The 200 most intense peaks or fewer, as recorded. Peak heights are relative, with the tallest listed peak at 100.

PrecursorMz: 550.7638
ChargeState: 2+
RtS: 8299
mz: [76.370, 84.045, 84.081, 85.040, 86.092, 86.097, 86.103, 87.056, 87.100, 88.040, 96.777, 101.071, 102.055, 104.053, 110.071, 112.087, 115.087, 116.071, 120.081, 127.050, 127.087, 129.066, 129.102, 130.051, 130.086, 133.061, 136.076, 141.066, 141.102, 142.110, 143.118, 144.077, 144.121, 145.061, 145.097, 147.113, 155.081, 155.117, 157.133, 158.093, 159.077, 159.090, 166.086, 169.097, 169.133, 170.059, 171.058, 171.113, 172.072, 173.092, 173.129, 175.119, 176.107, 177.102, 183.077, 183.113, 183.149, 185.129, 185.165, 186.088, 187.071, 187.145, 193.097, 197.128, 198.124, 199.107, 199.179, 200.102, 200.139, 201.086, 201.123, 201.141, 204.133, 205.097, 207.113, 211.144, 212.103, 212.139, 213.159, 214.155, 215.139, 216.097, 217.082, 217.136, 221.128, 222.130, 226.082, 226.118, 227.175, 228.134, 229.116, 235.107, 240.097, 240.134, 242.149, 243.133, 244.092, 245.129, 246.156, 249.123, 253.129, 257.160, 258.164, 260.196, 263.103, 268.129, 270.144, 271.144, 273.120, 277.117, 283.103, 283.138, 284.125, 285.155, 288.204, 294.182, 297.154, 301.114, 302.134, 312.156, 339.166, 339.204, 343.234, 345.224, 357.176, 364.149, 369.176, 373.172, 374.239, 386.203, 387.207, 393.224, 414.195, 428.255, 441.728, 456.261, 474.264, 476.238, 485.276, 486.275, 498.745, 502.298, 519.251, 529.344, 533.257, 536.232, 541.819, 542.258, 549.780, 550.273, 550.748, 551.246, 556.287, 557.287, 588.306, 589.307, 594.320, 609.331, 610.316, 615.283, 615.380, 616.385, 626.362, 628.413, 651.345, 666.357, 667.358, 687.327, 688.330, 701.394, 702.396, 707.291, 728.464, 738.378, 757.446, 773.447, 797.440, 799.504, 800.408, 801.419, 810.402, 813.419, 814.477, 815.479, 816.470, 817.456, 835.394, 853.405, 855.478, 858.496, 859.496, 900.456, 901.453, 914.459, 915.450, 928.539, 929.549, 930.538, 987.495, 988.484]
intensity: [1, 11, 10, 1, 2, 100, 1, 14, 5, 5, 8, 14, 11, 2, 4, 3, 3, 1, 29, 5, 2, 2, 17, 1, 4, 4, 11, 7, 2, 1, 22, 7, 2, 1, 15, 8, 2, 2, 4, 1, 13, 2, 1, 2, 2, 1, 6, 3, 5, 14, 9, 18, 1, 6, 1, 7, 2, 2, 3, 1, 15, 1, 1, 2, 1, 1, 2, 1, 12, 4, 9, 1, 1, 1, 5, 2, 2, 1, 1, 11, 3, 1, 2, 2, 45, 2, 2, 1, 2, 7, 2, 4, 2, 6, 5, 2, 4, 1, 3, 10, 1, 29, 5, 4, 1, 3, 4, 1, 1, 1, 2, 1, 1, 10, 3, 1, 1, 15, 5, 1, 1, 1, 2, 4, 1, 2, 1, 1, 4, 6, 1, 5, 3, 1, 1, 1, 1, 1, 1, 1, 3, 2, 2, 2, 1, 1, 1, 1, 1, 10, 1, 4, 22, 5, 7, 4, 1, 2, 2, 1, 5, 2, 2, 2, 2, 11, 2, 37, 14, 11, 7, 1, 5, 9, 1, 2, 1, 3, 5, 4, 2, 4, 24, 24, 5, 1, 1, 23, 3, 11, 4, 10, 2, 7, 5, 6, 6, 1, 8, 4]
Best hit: GENIMYFAR
Confidence in the match: 99%
Calculated mass: 1099.5121 Da
Precursor mass error: +0.9 ppm
Matched intensity: 33%
Cleavages seen: 7 of 8
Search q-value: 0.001
Precursor neutral mass: 1099.513 Da
Annotated peaks:
86.097  immonium L/I
687.327  y5
120.081  immonium F
556.287  y4
175.119  y1
301.114  b3
187.071  b2
87.056  immonium N
688.330  y5 M+1
159.077  a2
102.055  immonium E
136.076  immonium Y
84.045  immonium E-H2O
914.459  y7
386.203  a4
800.408  y6
87.100  immonium L/I M+1
393.224  y3
557.287  y4 M+1
414.195  b4
246.156  y2
112.087  immonium R-NH3
283.103  b3-H2O
104.053  immonium M
357.176  internal ENI
273.120  a3
339.166  internal ENI-H2O
158.093  y1-NH3
387.207  a4 M+1

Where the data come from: Recorded for this sample: organism: Synechococcus; treatment: cyanophage infection. Enzymatic digestion was performed using trypsin. Spectra were acquired by HCD fragmentation; the instrument was Q Exactive.